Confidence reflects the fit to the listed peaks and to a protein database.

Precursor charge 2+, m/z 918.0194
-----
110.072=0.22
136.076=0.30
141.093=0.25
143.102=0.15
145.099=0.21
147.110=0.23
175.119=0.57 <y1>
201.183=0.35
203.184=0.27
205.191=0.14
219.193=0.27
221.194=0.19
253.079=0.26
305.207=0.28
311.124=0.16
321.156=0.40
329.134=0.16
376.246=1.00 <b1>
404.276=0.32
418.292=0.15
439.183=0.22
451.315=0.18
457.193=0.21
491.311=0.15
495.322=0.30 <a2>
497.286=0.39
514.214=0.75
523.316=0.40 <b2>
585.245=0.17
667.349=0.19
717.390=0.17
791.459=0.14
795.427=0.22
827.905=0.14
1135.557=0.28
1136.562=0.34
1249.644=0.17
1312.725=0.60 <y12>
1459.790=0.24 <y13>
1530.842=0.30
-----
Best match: [iTRAQ8plex]-AFPTAIVVNLNSER
P(correct): 60%
Competing matches: none close
Observed mass: 1834.024 Da

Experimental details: The sample was obtained from Penaeus vannamei. Experimental condition: material: hepatopancreas; treatment: white spot syndrome virus infection; time: 12 h post infection. Digest: trypsin. MS/MS acquired on Q Exactive HF.